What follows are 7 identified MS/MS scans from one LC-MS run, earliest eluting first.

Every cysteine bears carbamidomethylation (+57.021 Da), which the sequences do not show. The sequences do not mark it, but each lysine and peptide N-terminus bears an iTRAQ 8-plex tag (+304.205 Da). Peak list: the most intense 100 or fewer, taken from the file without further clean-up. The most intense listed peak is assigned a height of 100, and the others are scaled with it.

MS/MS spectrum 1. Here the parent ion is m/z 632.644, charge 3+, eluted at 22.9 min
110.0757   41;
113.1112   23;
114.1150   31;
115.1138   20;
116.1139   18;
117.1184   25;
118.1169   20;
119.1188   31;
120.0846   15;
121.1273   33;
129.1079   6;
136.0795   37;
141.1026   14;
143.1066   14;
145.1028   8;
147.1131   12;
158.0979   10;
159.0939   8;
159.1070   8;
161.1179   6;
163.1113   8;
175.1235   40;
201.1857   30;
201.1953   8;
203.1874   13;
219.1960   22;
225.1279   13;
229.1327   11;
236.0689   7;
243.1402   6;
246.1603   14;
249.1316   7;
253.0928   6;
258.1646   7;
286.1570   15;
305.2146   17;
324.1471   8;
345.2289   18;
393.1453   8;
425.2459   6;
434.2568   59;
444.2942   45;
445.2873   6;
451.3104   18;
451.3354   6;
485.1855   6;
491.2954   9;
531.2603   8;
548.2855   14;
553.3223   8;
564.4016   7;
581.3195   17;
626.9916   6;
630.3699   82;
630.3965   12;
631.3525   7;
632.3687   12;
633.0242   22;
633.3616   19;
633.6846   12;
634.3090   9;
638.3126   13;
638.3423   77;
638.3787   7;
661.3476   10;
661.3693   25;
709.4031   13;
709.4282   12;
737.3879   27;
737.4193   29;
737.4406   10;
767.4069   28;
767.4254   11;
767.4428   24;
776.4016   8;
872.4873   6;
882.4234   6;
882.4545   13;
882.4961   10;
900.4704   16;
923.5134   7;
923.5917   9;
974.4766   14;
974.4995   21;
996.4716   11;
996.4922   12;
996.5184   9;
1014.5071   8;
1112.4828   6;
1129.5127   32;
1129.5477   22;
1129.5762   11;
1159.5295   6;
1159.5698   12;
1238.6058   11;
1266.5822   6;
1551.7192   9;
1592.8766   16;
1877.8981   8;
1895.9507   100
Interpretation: EFGVYNDHWVVAR
Confidence: 99%
Intensity explained: 45%
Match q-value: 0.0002
Observed mass: 1894.910 Da
Peak identities: 246.1603 -> y2, 345.2289 -> y3, 444.2942 -> y4, 630.3699 -> y5, 767.4254 -> y6, 882.4545 -> y7, 996.4922 -> y8, 1159.5698 -> y9, 434.2568 -> b1, 581.3195 -> b2, 638.3423 -> b3, 737.4193 -> b4, 900.4704 -> b5, 1014.5071 -> b6, 1129.5477 -> b7, 1266.5822 -> b8, 1551.7192 -> b10, 229.1327 -> y2-NH3, 996.5184 -> b6-H2O, 553.3223 -> a2, 1238.6058 -> a8, 626.9916 -> prec-NH3+++, 1895.9507 -> prec, 159.0939 -> Imm-W, 113.1112 -> reporter ion, 114.1150 -> reporter ion, 115.1138 -> reporter ion, 116.1139 -> reporter ion, 117.1184 -> reporter ion, 118.1169 -> reporter ion, 119.1188 -> reporter ion

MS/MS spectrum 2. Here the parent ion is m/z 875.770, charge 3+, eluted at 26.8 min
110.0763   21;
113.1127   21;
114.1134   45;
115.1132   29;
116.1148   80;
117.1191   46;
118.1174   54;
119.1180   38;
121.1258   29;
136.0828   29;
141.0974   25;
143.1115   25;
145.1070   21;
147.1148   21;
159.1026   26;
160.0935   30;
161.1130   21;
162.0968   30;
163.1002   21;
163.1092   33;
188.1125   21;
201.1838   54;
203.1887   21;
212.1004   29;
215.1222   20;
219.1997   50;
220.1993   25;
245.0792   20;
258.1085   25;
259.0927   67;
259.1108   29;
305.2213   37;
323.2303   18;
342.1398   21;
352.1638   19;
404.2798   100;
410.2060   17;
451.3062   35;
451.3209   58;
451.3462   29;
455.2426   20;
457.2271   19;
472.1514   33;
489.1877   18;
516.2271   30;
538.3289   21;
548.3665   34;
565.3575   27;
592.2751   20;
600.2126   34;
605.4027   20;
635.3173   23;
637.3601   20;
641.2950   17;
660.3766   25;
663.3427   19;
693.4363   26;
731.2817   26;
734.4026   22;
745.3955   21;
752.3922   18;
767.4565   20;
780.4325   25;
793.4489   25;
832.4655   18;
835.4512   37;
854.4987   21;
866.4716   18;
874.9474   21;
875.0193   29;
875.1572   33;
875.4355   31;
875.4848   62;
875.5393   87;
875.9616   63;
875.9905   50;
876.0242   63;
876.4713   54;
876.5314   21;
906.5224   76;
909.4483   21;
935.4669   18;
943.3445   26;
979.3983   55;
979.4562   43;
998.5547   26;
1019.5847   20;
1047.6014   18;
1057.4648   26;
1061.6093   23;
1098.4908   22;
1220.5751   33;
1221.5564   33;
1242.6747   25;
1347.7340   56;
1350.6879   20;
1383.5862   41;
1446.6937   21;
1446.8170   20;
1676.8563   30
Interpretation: DGDEEEIQYPFYTEGPK
Confidence: 90%
Intensity explained: 18%
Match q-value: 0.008
Observed mass: 2624.288 Da
Peak identities: 451.3209 -> y1, 548.3665 -> y2, 605.4027 -> y3, 998.5547 -> y6, 1242.6747 -> y8, 979.3983 -> b6, 1220.5751 -> b8, 113.1127 -> reporter ion, 114.1134 -> reporter ion, 115.1132 -> reporter ion, 116.1148 -> reporter ion, 117.1191 -> reporter ion, 118.1174 -> reporter ion, 119.1180 -> reporter ion

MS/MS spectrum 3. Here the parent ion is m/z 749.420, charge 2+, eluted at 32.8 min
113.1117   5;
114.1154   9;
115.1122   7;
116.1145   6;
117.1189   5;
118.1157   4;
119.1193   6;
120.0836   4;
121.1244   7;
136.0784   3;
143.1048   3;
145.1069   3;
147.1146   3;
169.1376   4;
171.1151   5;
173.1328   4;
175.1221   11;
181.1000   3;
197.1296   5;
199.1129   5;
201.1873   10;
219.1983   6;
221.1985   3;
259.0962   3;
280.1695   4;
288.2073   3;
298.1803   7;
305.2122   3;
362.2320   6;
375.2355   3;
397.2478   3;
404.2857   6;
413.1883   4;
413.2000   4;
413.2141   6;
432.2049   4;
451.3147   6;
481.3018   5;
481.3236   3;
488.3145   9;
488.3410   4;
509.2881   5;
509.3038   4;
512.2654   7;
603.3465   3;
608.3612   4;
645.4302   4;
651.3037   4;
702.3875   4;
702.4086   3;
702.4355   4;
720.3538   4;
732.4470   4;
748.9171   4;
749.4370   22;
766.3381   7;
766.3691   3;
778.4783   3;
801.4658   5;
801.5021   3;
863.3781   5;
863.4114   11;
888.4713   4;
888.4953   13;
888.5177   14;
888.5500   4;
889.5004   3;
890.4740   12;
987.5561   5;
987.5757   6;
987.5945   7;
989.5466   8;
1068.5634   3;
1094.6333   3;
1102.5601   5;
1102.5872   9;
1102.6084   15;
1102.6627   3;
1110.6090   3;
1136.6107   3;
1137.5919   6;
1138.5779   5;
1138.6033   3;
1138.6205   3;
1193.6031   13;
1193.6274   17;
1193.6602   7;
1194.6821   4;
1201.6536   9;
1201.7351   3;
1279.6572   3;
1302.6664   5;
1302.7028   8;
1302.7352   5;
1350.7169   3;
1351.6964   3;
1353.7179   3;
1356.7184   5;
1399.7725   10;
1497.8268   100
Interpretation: GFVGLGGFGNIR
Confidence: 90%
Intensity explained: 19%
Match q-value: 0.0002
Source protein: CYTH domain-containing protein (Ahy_A01g001287, A0A445EMM1)
Residues: 123-134
Species: Arachis hypogaea
Observed mass: 1496.825 Da
Peak identities: 175.1221 -> y1, 288.2073 -> y2, 890.4740 -> y9, 989.5466 -> y10, 1136.6107 -> y11, 362.2320 -> b1, 509.3038 -> b2, 608.3612 -> b3, 778.4783 -> b5, 1193.6274 -> b10-NH3, 481.3018 -> a2, 305.2122 -> tag ion, 113.1117 -> reporter ion, 114.1154 -> reporter ion, 115.1122 -> reporter ion, 116.1145 -> reporter ion, 117.1189 -> reporter ion, 118.1157 -> reporter ion, 119.1193 -> reporter ion

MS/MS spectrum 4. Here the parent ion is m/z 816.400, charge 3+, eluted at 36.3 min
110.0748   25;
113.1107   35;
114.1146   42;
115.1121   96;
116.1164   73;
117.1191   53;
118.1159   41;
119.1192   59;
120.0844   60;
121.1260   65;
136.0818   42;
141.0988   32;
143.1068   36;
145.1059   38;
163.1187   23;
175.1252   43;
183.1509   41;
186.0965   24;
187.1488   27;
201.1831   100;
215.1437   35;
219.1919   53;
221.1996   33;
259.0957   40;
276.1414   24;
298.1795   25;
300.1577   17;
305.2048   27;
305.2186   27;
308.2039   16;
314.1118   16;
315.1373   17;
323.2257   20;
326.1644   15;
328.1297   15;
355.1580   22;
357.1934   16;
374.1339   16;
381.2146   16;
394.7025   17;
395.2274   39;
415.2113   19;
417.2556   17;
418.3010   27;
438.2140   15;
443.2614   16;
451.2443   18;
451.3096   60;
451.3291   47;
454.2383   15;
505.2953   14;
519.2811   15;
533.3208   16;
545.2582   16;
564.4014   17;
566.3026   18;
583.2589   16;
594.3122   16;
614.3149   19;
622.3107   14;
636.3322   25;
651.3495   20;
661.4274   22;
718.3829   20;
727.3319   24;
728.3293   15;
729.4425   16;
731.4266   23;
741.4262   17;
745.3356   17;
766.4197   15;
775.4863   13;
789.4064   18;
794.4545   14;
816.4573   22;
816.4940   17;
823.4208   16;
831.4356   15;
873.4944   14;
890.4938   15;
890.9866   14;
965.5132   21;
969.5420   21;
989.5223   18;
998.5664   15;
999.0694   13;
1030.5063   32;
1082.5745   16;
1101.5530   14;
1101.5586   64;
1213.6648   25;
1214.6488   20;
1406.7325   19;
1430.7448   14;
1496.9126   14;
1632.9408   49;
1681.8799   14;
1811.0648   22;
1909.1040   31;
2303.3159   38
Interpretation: AM(+15.99)AGHLEALGYAPEM(+15.99)QFQF
Confidence: 90%
Intensity explained: 23%
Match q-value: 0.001
Source protein: NADH-cytochrome b5 reductase (Ahy_A06g028971, A0A445CS99)
Residues: 258-276
Species: Arachis hypogaea
Observed mass: 2446.178 Da
Peak identities: 594.3122 -> b3, 651.3495 -> b4, 394.7025 -> b5++, 451.2443 -> b6++, 1030.5063 -> b7, 1101.5586 -> b8, 1214.6488 -> b9, 636.3322 -> b10++, 113.1107 -> reporter ion, 114.1146 -> reporter ion, 115.1121 -> reporter ion, 116.1164 -> reporter ion, 117.1191 -> reporter ion, 118.1159 -> reporter ion, 119.1192 -> reporter ion

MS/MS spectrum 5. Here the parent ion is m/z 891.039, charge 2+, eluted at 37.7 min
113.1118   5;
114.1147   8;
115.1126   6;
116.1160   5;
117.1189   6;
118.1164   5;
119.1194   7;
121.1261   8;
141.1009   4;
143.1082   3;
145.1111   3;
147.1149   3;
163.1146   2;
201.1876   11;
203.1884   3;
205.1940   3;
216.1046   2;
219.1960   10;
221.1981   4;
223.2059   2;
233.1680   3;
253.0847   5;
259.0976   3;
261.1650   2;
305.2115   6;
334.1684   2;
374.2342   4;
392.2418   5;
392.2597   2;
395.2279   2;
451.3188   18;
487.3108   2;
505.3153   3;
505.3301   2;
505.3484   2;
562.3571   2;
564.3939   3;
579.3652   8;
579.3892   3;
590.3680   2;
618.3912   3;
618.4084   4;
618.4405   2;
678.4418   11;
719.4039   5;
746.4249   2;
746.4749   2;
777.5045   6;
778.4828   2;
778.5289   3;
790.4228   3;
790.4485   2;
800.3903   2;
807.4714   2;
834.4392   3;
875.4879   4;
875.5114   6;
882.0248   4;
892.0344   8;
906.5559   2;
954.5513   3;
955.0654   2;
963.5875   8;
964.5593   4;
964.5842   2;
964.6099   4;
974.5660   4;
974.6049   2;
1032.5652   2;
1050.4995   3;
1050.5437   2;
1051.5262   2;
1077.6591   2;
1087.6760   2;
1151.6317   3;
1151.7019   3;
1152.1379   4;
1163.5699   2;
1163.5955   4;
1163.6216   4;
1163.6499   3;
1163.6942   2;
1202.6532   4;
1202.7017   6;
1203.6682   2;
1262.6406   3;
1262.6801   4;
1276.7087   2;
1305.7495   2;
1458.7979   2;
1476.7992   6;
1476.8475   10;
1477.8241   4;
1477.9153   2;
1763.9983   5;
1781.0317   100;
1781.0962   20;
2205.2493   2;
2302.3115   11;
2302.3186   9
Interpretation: SILQEVLDQK
Confidence: 99%
Intensity explained: 24%
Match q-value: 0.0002
Observed mass: 1780.063 Da
Peak identities: 451.3188 -> y1, 579.3652 -> y2, 807.4714 -> y4, 906.5559 -> y5, 1163.6499 -> y7, 392.2418 -> b1, 505.3301 -> b2, 618.4084 -> b3, 746.4749 -> b4, 875.5114 -> b5, 974.5660 -> b6, 1087.6760 -> b7, 1202.7017 -> b8, 562.3571 -> y2-NH3, 790.4485 -> y4-NH3, 487.3108 -> b2-H2O, 882.0248 -> prec-H2O++, 305.2115 -> tag ion, 113.1118 -> reporter ion, 114.1147 -> reporter ion, 115.1126 -> reporter ion, 116.1160 -> reporter ion, 117.1189 -> reporter ion, 118.1164 -> reporter ion, 119.1194 -> reporter ion

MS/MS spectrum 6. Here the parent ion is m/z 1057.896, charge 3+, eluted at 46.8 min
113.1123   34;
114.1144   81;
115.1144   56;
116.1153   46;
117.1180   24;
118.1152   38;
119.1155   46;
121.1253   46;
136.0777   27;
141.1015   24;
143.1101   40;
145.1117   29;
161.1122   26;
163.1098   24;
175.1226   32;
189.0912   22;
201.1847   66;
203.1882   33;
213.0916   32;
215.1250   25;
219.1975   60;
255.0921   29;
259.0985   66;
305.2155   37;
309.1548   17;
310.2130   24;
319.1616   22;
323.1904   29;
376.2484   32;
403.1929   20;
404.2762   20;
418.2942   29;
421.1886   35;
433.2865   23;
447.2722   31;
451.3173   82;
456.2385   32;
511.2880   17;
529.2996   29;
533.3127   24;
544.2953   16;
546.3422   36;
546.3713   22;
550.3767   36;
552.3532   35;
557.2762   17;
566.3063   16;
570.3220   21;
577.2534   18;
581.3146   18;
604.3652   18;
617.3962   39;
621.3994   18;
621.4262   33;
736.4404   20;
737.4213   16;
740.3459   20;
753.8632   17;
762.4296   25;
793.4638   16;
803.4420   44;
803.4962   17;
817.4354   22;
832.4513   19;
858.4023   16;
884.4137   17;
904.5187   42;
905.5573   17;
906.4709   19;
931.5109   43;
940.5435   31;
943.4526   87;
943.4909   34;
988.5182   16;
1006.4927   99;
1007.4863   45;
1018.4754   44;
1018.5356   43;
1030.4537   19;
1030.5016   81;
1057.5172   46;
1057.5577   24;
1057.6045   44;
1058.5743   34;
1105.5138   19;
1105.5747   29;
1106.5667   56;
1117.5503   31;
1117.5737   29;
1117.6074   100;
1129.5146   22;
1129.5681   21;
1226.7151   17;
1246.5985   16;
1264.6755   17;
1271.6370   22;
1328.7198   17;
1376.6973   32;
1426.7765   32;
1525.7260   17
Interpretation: AAVAWGAGEPLVMEEVQVSPPNSMEIR
Confidence: 90%
Intensity explained: 25%
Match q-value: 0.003
Source protein: alcohol dehydrogenase (Ahy_A05g023670, A0A445D485)
Residues: 15-41
Species: Arachis hypogaea
Observed mass: 3170.666 Da
Peak identities: 175.1226 -> y1, 943.4526 -> y8, 1030.5016 -> y9, 1129.5681 -> y10, 376.2484 -> b1, 617.3962 -> b4, 1117.6074 -> b9, 1426.7765 -> b12, 309.1548 -> y5-H2O++, 305.2155 -> tag ion, 113.1123 -> reporter ion, 114.1144 -> reporter ion, 115.1144 -> reporter ion, 116.1153 -> reporter ion, 117.1180 -> reporter ion, 118.1152 -> reporter ion, 119.1155 -> reporter ion

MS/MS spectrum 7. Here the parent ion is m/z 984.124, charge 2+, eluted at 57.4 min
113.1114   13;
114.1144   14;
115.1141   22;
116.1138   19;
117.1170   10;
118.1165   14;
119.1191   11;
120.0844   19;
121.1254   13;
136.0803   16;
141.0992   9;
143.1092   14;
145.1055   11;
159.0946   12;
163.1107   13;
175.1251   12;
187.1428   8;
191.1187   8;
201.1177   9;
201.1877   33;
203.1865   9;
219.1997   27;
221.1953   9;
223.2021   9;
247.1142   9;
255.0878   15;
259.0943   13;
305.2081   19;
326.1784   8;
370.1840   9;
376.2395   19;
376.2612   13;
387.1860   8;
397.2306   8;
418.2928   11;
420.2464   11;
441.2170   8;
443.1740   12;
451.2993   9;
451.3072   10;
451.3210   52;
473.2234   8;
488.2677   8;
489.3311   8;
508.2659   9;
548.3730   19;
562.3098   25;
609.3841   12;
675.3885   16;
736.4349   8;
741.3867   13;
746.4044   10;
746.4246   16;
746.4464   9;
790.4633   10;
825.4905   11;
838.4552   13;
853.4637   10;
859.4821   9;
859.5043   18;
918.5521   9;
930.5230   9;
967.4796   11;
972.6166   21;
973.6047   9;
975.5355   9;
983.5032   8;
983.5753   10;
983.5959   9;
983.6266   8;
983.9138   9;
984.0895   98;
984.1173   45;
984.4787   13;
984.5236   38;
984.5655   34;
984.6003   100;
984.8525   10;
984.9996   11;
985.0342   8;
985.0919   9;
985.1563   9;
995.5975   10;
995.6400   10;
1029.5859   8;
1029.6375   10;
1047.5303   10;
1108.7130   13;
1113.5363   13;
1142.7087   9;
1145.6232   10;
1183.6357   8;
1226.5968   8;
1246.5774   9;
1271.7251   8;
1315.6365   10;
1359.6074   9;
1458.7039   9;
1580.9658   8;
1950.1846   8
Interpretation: AADLALLGILFNK
Confidence: 99%
Intensity explained: 22%
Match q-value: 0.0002
Observed mass: 1966.233 Da
Peak identities: 451.3210 -> y1, 995.6400 -> y6, 1108.7130 -> y7, 562.3098 -> b3, 675.3885 -> b4, 746.4246 -> b5, 972.6166 -> b7, 1029.6375 -> b8, 1142.7087 -> b9, 984.1173 -> prec++, 113.1114 -> reporter ion, 114.1144 -> reporter ion, 115.1141 -> reporter ion, 116.1138 -> reporter ion, 117.1170 -> reporter ion, 118.1165 -> reporter ion, 119.1191 -> reporter ion

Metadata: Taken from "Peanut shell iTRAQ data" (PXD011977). Organism: Arachis hypogaea. Sample details: run type: fraction series; material: shell; extract: high-pH reversed-phase peptide fraction; itraq channels: mixed treatment conditions. The proteins underwent trypsin digestion. Instrument for these spectra: TripleTOF 5600.